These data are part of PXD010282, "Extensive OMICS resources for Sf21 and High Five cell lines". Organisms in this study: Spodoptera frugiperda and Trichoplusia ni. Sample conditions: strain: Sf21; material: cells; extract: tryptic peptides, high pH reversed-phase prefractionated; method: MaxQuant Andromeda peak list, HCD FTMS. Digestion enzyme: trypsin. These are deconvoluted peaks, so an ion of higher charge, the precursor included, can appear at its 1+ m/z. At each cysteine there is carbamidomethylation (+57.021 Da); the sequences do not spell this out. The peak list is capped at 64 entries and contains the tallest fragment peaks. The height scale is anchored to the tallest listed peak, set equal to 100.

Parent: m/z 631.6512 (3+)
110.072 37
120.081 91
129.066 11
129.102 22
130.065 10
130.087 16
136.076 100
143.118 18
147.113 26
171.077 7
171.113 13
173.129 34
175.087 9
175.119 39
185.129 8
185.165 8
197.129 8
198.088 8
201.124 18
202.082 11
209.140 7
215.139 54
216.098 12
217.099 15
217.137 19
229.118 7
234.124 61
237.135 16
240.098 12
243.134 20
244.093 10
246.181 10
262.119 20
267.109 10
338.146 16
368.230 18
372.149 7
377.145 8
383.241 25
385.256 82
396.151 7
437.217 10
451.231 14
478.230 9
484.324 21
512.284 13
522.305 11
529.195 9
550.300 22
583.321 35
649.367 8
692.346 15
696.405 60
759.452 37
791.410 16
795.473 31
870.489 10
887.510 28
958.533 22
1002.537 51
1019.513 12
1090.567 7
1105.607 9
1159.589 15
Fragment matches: y1 +K = 147.113, y2 +V = 246.181, y3 +H = 383.241, y4 +E = 512.284, y5 +A = 583.321, y6 +L = 696.405, y7 +V = 795.473, y8 +Y = 958.533, y9 +F = 1105.607, b2 +LE = 243.134, y1-H2O = 129.102, y1-NH3 = 130.087, a2 = 215.139, int. AEH = 338.146, int. AEHV = 437.217, int. LAEH = 451.231, H immonium = 110.072, F immonium = 120.081, Y immonium = 136.076
Top hit: LEQSNTDFYVLAEHVK
Probability: 99%
Chemical formula: C85H129N21O28; Precursor error: +0.1 ppm; Explained intensity: 44%; Backbone bonds with an ion: 10 of 15; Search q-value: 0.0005; Stretches of unproven order: L1-E2, Q3-D7